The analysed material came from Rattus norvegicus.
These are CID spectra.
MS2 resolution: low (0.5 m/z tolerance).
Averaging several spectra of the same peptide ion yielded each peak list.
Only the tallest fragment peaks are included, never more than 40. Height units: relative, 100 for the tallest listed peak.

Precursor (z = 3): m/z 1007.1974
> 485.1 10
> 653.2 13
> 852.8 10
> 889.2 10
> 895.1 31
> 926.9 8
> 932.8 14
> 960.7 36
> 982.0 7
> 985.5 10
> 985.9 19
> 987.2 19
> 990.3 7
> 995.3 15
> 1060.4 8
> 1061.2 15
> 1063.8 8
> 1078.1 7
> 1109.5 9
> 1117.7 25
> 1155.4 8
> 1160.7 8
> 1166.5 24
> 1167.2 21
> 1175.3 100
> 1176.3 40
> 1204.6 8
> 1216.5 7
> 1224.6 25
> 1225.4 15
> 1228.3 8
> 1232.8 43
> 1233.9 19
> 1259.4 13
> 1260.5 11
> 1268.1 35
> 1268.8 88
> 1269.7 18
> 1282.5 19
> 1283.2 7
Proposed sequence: E[Glu->pyro-Glu]LLFSVDNSISQSIGGVILFHETLYQK 0.90
Intensity explained: 40% | Cleavages seen: 9 of 26 | Protein: Fructose-bisphosphate aldolase B (Aldob, P00884)
Marked peaks:
852.8,y15^2+
960.7,y17^2+
1060.4,y19^2+
1117.7,y20^2+
1175.3,y21^2+
1224.6,y22^2+
1268.1,y23^2+
895.1,y24^3+
932.8,y25^3+
485.1,b4
1160.7,y9-H2O
1259.4,y23-H2O^2+